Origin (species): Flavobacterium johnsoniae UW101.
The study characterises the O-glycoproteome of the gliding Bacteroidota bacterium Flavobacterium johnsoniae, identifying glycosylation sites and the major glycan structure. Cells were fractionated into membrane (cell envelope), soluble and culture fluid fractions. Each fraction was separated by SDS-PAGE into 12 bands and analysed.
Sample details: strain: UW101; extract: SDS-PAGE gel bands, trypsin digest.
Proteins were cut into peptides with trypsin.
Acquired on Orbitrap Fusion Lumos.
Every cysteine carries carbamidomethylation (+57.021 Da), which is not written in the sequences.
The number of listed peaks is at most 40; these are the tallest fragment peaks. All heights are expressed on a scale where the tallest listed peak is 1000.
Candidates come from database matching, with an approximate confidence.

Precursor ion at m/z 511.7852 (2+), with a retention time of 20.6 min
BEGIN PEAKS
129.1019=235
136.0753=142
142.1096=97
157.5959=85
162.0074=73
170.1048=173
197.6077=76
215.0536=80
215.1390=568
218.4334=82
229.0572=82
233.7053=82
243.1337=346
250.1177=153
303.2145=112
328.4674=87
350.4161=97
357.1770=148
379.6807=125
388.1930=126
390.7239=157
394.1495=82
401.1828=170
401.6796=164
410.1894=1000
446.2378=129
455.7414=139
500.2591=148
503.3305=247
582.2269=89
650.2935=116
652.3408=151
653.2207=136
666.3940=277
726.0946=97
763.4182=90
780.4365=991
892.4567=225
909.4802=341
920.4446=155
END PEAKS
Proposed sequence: LENYSIRK (near certain, 99%)
Modified residues: none
Elemental formula: C45H75N13O14
Theoretical neutral mass: 1021.5556 Da
Precursor mass error: +0.2 ppm
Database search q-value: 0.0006
From protein: ATPase-like protein (Fjoh_3708, A5FDJ0)
Residues: 52-59
Labelled peaks: y6 = 780.44, a2 = 215.14, b2 = 243.13, y7 = 909.48, y5 = 666.39, y4 = 503.33, y1-18 = 129.10, y7-17 = 892.46, y6^2+ = 390.72, b3 = 357.18, Y immonium = 136.08, y7-18^2+ = 446.24, y2 = 303.21